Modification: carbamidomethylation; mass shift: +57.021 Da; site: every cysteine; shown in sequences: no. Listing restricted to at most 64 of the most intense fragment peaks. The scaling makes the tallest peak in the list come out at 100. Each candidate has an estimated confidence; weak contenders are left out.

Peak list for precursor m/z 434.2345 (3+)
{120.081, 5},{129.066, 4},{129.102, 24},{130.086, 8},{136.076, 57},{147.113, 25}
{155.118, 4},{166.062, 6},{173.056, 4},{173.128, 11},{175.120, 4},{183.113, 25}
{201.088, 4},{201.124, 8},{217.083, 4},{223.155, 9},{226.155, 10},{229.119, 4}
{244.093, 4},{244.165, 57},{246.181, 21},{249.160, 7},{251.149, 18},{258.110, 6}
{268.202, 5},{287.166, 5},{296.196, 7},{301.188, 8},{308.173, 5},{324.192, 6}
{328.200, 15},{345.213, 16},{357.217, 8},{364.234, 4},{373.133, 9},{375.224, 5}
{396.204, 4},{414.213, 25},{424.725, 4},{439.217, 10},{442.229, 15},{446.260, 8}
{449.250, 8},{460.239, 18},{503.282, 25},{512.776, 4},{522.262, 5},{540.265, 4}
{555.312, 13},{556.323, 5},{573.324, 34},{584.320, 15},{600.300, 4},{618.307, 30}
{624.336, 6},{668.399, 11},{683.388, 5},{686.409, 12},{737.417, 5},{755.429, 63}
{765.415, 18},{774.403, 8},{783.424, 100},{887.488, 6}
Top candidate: YIHIGVDGAEVK
Confidence: 0.99
Modified residues: none | Precursor error: -0.5 ppm | Intensity explained: 36% | Source protein: Complement C3 (LOC127354389, A0A8C4HN87) | Position in protein: 453-464 | Protein's organism: Dicentrarchus labrax | Order taken from the database: Y1-I2
Annotated peaks:
{120.081, 5} = unknown,{129.066, 4} = unknown,{129.102, 24} = y1-H2O,{130.086, 8} = y1-NH3,{136.076, 57} = immonium Y,{147.113, 25} = y1
{155.118, 4} = unknown,{166.062, 6} = unknown,{173.056, 4} = unknown,{173.128, 11} = unknown,{175.120, 4} = unknown,{183.113, 25} = unknown
{201.088, 4} = unknown,{201.124, 8} = unknown,{217.083, 4} = unknown,{223.155, 9} = unknown,{226.155, 10} = unknown,{229.119, 4} = unknown
{244.093, 4} = internal DGA,{244.165, 57} = unknown,{246.181, 21} = y2,{249.160, 7} = a2,{251.149, 18} = unknown,{258.110, 6} = internal GAE
{268.202, 5} = unknown,{287.166, 5} = unknown,{296.196, 7} = unknown,{301.188, 8} = unknown,{308.173, 5} = internal HIG,{324.192, 6} = unknown
{328.200, 15} = unknown,{345.213, 16} = unknown,{357.217, 8} = y3-H2O,{364.234, 4} = internal IHI,{373.133, 9} = internal DGAE,{375.224, 5} = y3
{396.204, 4} = b3-H2O,{414.213, 25} = b3,{424.725, 4} = unknown,{439.217, 10} = unknown,{442.229, 15} = unknown,{446.260, 8} = y4
{449.250, 8} = unknown,{460.239, 18} = unknown,{503.282, 25} = y5,{512.776, 4} = y10²⁺,{522.262, 5} = unknown,{540.265, 4} = unknown
{555.312, 13} = unknown,{556.323, 5} = a5,{573.324, 34} = unknown,{584.320, 15} = b5,{600.300, 4} = y6-H2O,{618.307, 30} = y6
{624.336, 6} = unknown,{668.399, 11} = unknown,{683.388, 5} = b6,{686.409, 12} = unknown,{737.417, 5} = unknown,{755.429, 63} = unknown
{765.415, 18} = unknown,{774.403, 8} = y8,{783.424, 100} = unknown,{887.488, 6} = y9

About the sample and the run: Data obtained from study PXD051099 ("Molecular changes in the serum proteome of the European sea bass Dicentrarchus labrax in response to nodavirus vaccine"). The sample comes from Dicentrarchus labrax. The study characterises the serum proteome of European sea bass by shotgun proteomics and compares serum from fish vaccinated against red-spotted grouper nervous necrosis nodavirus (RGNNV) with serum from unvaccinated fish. Conditions of this sample: material: blood serum. Digestion of the proteins employed trypsin. The instrument used was Orbitrap Exploris 480.